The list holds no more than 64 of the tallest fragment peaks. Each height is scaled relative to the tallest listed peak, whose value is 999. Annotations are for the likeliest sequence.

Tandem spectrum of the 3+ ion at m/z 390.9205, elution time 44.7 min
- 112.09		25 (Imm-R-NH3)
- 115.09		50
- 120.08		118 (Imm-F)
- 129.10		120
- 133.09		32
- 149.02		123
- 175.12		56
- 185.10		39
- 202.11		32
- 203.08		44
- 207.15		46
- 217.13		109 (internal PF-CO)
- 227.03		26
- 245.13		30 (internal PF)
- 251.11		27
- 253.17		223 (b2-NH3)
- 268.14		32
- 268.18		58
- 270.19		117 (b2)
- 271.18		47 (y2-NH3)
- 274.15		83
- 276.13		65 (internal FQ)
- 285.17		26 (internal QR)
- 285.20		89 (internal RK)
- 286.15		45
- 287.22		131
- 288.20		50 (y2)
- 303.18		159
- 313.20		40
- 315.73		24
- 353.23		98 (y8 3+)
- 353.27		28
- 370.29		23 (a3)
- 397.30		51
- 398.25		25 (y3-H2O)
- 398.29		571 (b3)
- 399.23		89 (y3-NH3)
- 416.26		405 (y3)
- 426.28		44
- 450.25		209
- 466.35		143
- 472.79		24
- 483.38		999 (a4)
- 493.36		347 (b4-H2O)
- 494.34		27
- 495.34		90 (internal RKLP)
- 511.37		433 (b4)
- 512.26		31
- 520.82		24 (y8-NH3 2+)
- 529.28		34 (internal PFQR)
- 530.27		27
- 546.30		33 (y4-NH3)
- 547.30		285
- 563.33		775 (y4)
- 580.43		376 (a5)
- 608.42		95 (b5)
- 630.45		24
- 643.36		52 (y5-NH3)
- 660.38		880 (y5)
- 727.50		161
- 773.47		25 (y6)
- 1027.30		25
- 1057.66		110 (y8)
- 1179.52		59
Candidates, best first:
1. IRKLPFQRL, 80%
2. LRKLPFQRL, 15%

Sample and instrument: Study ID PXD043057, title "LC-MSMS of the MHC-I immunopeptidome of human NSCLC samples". Origin (species): Homo sapiens. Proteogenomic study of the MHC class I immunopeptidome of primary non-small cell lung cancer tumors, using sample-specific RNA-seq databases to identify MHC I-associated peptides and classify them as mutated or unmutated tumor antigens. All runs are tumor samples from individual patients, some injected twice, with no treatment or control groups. Sample conditions: material: lung tumor tissue; clinical group: non-small cell lung carcinoma; extract: MHC class I immunoprecipitation (W6/32), eluted peptides. A protease was not used on the sample before the peptides were measured. MS used: orbitrap.